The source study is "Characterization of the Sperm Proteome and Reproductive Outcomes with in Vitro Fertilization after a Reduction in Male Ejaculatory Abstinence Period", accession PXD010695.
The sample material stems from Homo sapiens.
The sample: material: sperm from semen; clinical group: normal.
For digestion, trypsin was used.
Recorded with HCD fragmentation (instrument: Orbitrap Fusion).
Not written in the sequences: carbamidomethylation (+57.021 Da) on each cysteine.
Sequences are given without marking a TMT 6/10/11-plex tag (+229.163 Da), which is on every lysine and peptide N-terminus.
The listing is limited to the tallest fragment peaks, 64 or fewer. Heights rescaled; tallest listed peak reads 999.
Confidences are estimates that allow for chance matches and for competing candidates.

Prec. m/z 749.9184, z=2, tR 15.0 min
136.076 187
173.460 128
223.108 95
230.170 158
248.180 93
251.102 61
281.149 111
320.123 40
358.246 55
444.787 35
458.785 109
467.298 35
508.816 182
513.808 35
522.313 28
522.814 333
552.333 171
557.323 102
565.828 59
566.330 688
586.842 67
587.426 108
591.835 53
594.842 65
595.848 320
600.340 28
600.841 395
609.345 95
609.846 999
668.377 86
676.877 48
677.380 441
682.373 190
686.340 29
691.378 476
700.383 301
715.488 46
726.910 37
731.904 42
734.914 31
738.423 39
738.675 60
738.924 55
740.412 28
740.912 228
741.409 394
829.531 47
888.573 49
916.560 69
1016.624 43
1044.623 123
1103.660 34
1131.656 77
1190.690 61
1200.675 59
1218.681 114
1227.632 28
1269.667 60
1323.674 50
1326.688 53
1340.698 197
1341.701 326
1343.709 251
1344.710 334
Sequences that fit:
1) KQGGSQSSYV 99%
Molecular formula: C59[13C]8H109N15[15N]2O21
Theoretical neutral mass: 1497.8193 Da
Mass error: +2.0 ppm
Explained intensity: 58%
Bonds covered: 8 of 9
Protein match: Semenogelin-1 (SEMG1, P04279)
Location: 186-195
Stretches of unproven order: none
Annotated peaks:
136.076 immonium Y
223.108 internal-SY-CO
230.170 tag ion
251.102 internal-SY
281.149 y2
458.785 b5^2
513.808 b6-H2O^2
522.814 b6^2
557.323 b7-H2O^2
566.330 b7^2
587.426 b1
600.841 b8-H2O^2
609.846 b8^2
682.373 b9-H2O^2
691.378 b9^2
715.488 b2
740.912 parent-H2O^2
741.409 parent-NH3^2
829.531 b4
888.573 a5
916.560 b5
1016.624 a6
1044.623 b6
1103.660 a7
1131.656 b7
1190.690 a8
1200.675 b8-H2O
1218.681 b8